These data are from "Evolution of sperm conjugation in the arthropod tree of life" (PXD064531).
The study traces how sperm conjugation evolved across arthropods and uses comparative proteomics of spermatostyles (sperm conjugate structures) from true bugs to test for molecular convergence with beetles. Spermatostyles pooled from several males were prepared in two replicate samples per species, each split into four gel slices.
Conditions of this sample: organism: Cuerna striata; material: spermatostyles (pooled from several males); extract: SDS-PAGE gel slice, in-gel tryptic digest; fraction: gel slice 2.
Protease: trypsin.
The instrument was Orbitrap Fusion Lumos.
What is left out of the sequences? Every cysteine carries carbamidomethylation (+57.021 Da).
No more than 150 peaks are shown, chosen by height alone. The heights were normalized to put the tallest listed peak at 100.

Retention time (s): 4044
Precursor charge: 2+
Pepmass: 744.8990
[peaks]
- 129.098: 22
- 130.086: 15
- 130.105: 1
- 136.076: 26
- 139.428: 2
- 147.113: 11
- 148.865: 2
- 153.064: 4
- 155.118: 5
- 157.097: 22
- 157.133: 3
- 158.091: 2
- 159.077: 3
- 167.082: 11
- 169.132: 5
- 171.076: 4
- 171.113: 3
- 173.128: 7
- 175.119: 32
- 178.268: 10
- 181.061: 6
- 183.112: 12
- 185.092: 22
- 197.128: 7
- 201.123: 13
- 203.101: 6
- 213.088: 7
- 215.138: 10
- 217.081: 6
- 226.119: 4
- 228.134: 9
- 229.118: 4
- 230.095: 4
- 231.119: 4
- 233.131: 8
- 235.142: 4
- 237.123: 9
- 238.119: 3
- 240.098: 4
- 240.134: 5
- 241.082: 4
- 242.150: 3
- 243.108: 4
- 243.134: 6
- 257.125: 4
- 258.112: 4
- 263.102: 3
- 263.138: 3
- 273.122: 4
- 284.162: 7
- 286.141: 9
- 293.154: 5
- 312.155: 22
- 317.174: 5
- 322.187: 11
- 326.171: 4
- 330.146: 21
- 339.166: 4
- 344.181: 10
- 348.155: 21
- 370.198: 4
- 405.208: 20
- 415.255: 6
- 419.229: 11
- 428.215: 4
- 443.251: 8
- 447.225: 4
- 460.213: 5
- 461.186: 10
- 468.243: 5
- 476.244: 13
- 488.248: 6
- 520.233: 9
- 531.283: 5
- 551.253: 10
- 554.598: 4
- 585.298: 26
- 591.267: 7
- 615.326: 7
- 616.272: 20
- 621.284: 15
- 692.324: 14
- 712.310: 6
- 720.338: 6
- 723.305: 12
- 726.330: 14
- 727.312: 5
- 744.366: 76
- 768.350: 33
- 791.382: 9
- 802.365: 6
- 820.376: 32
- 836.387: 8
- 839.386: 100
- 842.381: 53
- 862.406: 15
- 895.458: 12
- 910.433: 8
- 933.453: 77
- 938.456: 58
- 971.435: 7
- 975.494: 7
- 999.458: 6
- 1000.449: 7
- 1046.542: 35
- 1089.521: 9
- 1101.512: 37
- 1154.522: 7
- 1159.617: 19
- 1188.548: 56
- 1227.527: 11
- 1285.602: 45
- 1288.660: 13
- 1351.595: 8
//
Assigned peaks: y1 = 175.119 | y4 = 476.244 | y5 = 591.267 | y6 = 692.324 | y7 = 820.376 | y8 = 933.453 | y9 = 1046.542 | y10 = 1159.617 | y11 = 1288.660 | b2 = 201.123 | b4 = 443.251 | y1-NH3 = 158.091 | y7-H2O = 802.365 | b2-H2O = 183.112 | b3-H2O = 312.155 | a2 = 173.128 | a4 = 415.255 | int TEL-H2O = 326.171 | int TEL = 344.181
Peptide candidates:
- VTELIIQTDETAR: 0.99
Elemental formula: C63H109N17O24
Theoretical neutral mass: 1487.7831 Da
Precursor error: +0.2 ppm
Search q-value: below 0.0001
Probably co-isolated: M[+15.9949]LNNYIGDNDFR, charge 2, m/z 744.33; its peaks: y2 = 322.187 | y4 = 551.253 | y6 = 723.305 | y7 = 836.387 | y10 = 1227.527